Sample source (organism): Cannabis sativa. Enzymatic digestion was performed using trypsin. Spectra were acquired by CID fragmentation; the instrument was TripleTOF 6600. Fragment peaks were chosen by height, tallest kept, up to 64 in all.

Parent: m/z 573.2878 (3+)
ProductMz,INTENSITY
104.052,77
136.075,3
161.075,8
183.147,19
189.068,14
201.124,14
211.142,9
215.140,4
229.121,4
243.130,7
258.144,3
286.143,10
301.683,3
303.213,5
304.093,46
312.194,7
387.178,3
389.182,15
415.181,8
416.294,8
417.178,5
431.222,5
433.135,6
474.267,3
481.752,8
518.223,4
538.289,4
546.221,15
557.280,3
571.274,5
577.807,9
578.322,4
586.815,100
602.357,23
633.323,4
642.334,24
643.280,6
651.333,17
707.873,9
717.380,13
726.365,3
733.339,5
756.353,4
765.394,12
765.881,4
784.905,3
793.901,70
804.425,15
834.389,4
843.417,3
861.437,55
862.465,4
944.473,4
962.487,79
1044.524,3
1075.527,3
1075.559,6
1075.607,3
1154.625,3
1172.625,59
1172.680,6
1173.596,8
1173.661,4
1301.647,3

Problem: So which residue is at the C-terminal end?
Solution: Lysine, i.e. K.

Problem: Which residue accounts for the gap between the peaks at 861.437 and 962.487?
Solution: Measured gap 101.050 versus residue mass 101.048: a match to threonine (T).

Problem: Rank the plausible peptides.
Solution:
1. MGDIEPLTGSDGEIRK | near certain, 99%

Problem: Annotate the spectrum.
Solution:
104.05 immonium M
161.08 a2
183.15 internal PL-CO
189.07 b2
211.14 internal PL
301.68 y5^2
303.21 y2
304.09 b3
389.18 a4
415.18 internal GDIE
416.29 y3
417.18 b4
431.22 y8^2
481.75 y9^2
518.22 a5
538.29 y10^2
546.22 b5
577.81 y11-H2O^2
586.82 y11^2
602.36 y5
642.33 y12-H2O^2
643.28 b6
651.33 y12^2
707.87 y13^2
717.38 y6
756.35 b7
765.39 y14^2
784.91 y15-H2O^2
793.90 y15^2
804.43 y7
843.42 y8-H2O
861.44 y8
944.47 y9-H2O
962.49 y9
1075.56 y10
1154.63 y11-H2O
1172.63 y11
1301.65 y12

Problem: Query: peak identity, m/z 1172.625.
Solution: m/z 1172.625 is due to y11, that is, the last 11 residues (PLTGSDGEIRK), charge 1+.

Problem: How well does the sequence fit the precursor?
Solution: From the calculated m/z, 573.2857, an error of +3.7 ppm follows.

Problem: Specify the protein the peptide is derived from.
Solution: Peroxidase (LOC115719602, A0A803PWX8), residues 306 to 321; the same sequence is also encoded elsewhere (other genes: 3).